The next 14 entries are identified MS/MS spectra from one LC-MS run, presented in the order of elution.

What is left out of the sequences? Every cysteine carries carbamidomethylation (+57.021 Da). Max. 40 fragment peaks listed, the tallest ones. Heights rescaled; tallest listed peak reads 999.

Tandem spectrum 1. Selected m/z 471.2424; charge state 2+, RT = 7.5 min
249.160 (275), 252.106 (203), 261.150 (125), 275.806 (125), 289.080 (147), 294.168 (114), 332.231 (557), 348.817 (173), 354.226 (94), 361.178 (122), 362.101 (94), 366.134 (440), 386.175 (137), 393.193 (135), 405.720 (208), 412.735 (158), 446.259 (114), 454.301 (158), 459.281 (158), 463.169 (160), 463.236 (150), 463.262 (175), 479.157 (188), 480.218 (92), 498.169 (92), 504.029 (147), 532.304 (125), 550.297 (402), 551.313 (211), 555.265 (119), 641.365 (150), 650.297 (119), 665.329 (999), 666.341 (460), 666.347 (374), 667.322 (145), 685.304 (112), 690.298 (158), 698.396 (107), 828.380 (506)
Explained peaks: {"332.231": "y3", "463.262": "y4", "550.297": "y5", "665.329": "y6", "828.380": "y7", "249.160": "a2"}
Proposed peptide: LYDSMKGK
Confidence: confident
Other possibilities: none
PTMs: none | Mass error: +1.5 ppm | Matched intensity: 34% | Bond coverage: 5 of 7

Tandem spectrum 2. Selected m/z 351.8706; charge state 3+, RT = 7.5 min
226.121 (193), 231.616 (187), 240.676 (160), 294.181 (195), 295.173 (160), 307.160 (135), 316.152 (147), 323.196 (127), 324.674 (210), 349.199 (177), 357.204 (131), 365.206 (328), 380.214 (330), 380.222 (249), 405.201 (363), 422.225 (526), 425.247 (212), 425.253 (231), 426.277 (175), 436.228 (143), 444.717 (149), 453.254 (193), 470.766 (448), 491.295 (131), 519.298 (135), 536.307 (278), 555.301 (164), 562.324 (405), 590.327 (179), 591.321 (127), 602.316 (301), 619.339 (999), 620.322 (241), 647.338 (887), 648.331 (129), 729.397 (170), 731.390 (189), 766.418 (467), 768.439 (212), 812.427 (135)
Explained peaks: {"294.181": "y2", "519.298": "y4", "590.327": "y5", "470.766": "y8 2+", "729.397": "y6-NH3", "365.206": "y6-NH3 2+"}
Proposed peptide: IGHRAPQFK
Confidence: fairly confident
Other possibilities: none
PTMs: none | Mass error: +1.9 ppm | Matched intensity: 14% | Bond coverage: 4 of 8

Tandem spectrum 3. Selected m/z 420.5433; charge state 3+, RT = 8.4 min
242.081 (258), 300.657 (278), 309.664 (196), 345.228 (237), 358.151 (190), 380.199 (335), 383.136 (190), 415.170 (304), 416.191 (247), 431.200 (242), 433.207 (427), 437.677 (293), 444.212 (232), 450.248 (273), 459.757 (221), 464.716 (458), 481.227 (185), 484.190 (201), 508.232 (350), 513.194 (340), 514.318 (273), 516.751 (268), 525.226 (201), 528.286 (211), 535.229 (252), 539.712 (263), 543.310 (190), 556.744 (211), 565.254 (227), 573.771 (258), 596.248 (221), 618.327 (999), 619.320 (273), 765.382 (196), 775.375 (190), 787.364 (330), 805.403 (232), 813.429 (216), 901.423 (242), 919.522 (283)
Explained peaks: {"433.207": "y3", "618.327": "y5", "309.664": "y5 2+", "516.751": "y8 2+", "573.771": "y9 2+", "300.657": "y5-H2O 2+", "901.423": "y7-NH3", "508.232": "y8-NH3 2+", "565.254": "y9-NH3 2+", "358.151": "int(NWG)", "444.212": "int(GKEE)"}
Proposed peptide: LNNNWGKEER
Confidence: fairly confident
Other possibilities: none
PTMs: none | Mass error: +2.1 ppm | Matched intensity: 33% | Bond coverage: 4 of 9

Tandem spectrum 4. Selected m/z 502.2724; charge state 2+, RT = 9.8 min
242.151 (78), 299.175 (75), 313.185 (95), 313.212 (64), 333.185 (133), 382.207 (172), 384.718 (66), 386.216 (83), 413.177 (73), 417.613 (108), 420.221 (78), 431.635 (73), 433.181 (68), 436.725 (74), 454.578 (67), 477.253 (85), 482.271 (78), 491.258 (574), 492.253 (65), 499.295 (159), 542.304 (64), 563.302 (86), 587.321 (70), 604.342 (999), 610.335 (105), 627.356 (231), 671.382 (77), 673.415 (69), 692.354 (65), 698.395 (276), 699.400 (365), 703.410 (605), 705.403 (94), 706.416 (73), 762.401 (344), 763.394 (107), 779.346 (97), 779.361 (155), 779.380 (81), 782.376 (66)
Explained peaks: {"563.302": "y4", "762.401": "y6", "242.151": "b2", "313.185": "b3", "386.216": "y3-CH4SO", "433.181": "y3-NH3", "499.295": "y4-CH4SO", "627.356": "y5-CH4SO", "698.395": "y6-CH4SO"}
Proposed peptide: LQAQIQM[+15.9949]R
Confidence: fairly confident
Other possibilities: none
PTMs: oxidation on M7 | Mass error: +2.2 ppm | Matched intensity: 23% | Bond coverage: 3 of 7

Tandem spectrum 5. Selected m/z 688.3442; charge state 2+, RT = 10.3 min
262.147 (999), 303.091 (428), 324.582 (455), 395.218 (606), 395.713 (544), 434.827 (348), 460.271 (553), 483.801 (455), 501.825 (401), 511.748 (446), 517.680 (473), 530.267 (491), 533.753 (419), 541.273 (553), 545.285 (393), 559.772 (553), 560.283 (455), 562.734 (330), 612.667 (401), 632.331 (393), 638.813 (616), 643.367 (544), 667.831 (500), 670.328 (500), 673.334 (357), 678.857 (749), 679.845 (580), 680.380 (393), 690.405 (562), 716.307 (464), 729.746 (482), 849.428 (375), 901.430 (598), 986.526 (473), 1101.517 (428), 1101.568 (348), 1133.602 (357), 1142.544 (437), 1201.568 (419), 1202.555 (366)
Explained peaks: {"262.147": "y2", "395.218": "y6 2+", "559.772": "y9 2+", "638.813": "y11 2+", "716.307": "b7", "1201.568": "b11", "530.267": "y4-NH3", "901.430": "y7-NH3", "1101.517": "y9-NH3"}
Proposed peptide: VSAAEEELRESR
Confidence: confident
Other possibilities: none
PTMs: none | Mass error: -0.1 ppm | Matched intensity: 27% | Bond coverage: 6 of 11

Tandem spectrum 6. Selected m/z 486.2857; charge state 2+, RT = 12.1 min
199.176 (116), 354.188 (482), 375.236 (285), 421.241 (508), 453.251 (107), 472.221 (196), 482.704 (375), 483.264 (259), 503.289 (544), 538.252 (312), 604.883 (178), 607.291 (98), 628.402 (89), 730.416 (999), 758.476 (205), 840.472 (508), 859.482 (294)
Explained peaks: {"375.236": "y3", "503.289": "y4", "730.416": "y6", "840.472": "y7-H2O"}
Proposed peptide: LQQVQSLR
Confidence: fairly confident
Other possibilities: none
PTMs: none | Mass error: +0.9 ppm | Matched intensity: 42% | Bond coverage: 3 of 7

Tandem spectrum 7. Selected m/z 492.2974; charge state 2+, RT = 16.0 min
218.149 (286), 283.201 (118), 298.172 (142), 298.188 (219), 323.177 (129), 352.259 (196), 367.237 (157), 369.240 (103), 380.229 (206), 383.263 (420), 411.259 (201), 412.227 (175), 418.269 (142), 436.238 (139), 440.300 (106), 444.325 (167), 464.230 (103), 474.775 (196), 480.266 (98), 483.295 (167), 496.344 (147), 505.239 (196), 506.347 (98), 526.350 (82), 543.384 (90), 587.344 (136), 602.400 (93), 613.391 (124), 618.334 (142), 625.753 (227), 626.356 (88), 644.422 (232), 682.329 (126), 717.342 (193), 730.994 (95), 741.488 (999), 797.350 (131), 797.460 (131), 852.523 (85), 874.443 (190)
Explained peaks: {"218.149": "y2", "444.325": "y4", "543.384": "y5", "644.422": "y6", "741.488": "y7", "526.350": "y5-NH3", "852.523": "y8-NH3", "483.295": "parent-H2O 2+", "298.172": "int(PTV)", "411.259": "int(PTVI)"}
Proposed peptide: NQPTVIIAK
Confidence: confident
Other possibilities: none
PTMs: none | Mass error: -0.9 ppm | Matched intensity: 35% | Bond coverage: 5 of 8

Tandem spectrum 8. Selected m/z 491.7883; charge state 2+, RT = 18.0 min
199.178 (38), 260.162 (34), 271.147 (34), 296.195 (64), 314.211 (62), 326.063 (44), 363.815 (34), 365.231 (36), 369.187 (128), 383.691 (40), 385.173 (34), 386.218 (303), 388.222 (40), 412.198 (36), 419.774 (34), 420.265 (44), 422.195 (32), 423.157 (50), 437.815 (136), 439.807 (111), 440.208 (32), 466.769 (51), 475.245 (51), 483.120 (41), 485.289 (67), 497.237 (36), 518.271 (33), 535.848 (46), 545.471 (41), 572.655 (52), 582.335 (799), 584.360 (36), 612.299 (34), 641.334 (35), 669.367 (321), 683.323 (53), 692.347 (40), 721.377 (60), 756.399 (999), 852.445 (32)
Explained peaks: {"386.218": "y4", "485.289": "y5", "582.335": "y6", "669.367": "y7", "756.399": "y8", "314.211": "b3", "369.187": "y4-NH3", "852.445": "y9-NH3", "296.195": "b3-H2O", "199.178": "a2"}
Proposed peptide: LLSSPVPGGR
Confidence: confident
Other possibilities: none
PTMs: none | Mass error: +1.3 ppm | Matched intensity: 67% | Bond coverage: 5 of 9

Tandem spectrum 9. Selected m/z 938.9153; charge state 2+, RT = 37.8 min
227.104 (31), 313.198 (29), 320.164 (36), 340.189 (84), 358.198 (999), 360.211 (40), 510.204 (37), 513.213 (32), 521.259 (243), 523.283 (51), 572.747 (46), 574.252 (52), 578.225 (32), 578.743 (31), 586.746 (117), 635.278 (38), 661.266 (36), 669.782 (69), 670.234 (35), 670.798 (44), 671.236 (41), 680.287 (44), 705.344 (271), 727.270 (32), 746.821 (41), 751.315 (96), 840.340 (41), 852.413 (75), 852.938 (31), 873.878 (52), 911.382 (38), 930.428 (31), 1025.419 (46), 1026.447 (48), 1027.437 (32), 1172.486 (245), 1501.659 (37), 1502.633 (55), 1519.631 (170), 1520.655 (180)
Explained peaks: {"358.198": "y3", "521.259": "y4", "705.344": "y6", "852.413": "y7", "510.204": "b5", "670.234": "b6", "840.340": "b8", "911.382": "b9", "1025.419": "b10", "513.213": "b10 2+", "1172.486": "b11", "586.746": "b11 2+", "635.278": "b12 2+", "1519.631": "b14", "340.189": "y3-H2O", "669.782": "b13-H2O 2+", "751.315": "b14-H2O 2+", "227.104": "int(PE)", "574.252": "int(PSYPE)"}
Proposed peptide: NSGNHCGIANFPSYPEI
Confidence: confident
Other possibilities: none
PTMs: only the fixed ones | Mass error: -2.6 ppm | Matched intensity: 74% | Bond coverage: 9 of 16

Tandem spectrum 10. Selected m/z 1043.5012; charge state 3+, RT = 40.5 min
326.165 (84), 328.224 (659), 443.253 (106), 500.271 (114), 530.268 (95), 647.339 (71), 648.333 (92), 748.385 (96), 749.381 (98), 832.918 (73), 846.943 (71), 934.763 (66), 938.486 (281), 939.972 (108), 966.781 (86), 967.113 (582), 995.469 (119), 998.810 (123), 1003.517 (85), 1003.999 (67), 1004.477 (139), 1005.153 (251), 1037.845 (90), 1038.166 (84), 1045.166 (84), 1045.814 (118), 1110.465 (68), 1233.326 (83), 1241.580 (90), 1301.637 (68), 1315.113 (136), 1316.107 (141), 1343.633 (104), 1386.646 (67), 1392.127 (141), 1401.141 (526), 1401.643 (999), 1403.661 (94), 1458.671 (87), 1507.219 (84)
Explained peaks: {"328.224": "y3", "443.253": "y4", "500.271": "y5", "647.339": "y6", "748.385": "y7", "1458.671": "y27 2+", "1301.637": "b13", "938.486": "b18 2+", "1241.580": "b23 2+", "1315.113": "b24 2+", "1343.633": "b25 2+", "1401.141": "b26 2+", "1392.127": "b26-H2O 2+", "1401.643": "b26 2+ M+1"}
Proposed peptide: IVTSTYKGGEGAHYNLAIEESCTFGDPIV
Confidence: fairly confident
Other possibilities: none
PTMs: only the fixed ones | Mass error: +0.3 ppm | Matched intensity: 53% | Bond coverage: 8 of 28

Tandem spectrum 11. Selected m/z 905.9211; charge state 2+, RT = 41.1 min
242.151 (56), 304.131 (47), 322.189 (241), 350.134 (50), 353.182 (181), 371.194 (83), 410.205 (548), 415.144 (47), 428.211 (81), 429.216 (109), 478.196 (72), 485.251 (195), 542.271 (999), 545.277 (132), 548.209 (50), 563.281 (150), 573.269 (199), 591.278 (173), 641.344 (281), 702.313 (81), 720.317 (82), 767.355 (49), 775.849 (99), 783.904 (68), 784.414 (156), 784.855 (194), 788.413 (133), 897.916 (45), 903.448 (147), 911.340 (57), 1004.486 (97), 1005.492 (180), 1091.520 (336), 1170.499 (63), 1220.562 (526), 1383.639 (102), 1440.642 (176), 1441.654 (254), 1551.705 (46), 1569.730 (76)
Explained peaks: {"322.189": "y2", "485.251": "y3", "542.271": "y4", "641.344": "y5", "788.413": "y6", "903.448": "y7", "1004.486": "y8", "1091.520": "y9", "1220.562": "y10", "1383.639": "y11", "1440.642": "y12", "784.855": "y13 2+", "371.194": "b3", "428.211": "b4", "591.278": "b5", "720.317": "b6", "1170.499": "b10", "775.849": "y13-H2O 2+", "353.182": "b3-H2O", "410.205": "b4-H2O", "573.269": "b5-H2O", "702.313": "b6-H2O", "563.281": "a5", "242.151": "int(LQ)", "350.134": "int(GYE)", "478.196": "int(QGYE)", "1441.654": "y12 M+1"}
Proposed peptide: ELQGYESTDFVGYFR
Confidence: confident
Other possibilities: none
PTMs: none | Mass error: +3.7 ppm | Matched intensity: 84% | Bond coverage: 12 of 14

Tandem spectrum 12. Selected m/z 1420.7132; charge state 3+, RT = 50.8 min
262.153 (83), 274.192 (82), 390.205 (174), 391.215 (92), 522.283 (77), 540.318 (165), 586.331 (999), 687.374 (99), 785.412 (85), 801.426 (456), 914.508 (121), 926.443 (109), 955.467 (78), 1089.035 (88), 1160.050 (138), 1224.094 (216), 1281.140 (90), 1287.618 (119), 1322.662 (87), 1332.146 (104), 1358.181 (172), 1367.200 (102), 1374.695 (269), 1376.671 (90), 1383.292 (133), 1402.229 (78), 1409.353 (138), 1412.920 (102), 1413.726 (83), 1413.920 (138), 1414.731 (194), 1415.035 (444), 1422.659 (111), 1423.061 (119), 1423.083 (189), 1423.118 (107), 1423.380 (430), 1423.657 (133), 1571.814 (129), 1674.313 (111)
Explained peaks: {"262.153": "y2", "390.205": "y3", "586.331": "y5", "687.374": "y6", "801.426": "y8", "914.508": "y9", "522.283": "y10 2+", "1287.618": "y12", "540.318": "b5", "1374.695": "b12", "1414.731": "parent-H2O 3+", "1415.035": "parent-NH3 3+"}
Proposed peptide: QGQIIYTWQGAQSTQDEVAASAILTAQLDEELGGTPVQSR
Confidence: fairly confident
Other possibilities: none
PTMs: none | Mass error: +4.6 ppm | Matched intensity: 48% | Bond coverage: 10 of 39

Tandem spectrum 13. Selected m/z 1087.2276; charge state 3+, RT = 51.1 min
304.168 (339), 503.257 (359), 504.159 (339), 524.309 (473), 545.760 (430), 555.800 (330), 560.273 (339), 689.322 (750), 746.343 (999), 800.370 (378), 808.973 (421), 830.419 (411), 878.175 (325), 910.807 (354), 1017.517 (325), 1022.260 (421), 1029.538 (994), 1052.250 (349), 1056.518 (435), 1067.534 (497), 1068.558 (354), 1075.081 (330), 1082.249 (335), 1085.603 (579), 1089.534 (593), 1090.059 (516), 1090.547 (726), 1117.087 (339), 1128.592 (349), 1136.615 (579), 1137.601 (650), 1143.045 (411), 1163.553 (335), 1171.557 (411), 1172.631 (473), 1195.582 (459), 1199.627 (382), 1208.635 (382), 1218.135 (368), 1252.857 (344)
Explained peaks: {"503.257": "y4", "560.273": "y5", "689.322": "y6", "746.343": "y7", "1029.538": "y10", "1128.592": "y11", "1136.615": "b10", "1172.631": "b23 2+", "555.800": "y11-H2O 2+", "1199.627": "b24-NH3 2+"}
Proposed peptide: [-17.0265]-QGLYDRLPPLPVTPGMEGAGVVIAVGEGVNDR
Confidence: fairly confident
Other possibilities: none
PTMs: cyclisation to pyroglutamate on the N-terminus | Mass error: -3.0 ppm | Matched intensity: 31% | Bond coverage: 8 of 31

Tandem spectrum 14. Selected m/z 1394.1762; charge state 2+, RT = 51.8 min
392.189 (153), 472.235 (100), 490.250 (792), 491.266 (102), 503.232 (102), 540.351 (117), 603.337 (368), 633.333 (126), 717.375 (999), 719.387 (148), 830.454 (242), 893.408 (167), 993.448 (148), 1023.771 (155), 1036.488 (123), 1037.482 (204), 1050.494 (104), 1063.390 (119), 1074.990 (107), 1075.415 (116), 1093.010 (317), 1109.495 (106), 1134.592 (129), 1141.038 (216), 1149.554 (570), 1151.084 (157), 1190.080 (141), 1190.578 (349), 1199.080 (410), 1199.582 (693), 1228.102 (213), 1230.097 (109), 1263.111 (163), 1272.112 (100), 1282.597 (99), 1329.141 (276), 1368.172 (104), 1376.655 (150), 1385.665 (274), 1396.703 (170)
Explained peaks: {"490.250": "y5", "603.337": "y6", "717.375": "y7", "830.454": "y8", "633.333": "b6", "893.408": "b8", "1109.495": "b10", "1093.010": "b20 2+", "1149.554": "b21 2+", "1199.080": "b22 2+", "472.235": "y5-H2O", "1141.038": "b21-NH3 2+", "1190.080": "b22-H2O 2+", "1190.578": "b22-NH3 2+", "1385.665": "parent-NH3 2+", "1199.582": "b22 2+ M+1"}
Proposed peptide: TLSSMIMEDTSGDYKNALLNLVGSDL
Confidence: fairly confident
Other possibilities: none
PTMs: none | Mass error: +0.9 ppm | Matched intensity: 64% | Bond coverage: 8 of 25

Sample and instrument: Source species: Ovis aries. Protein cleavage by trypsin. Data were collected on timsTOF Pro.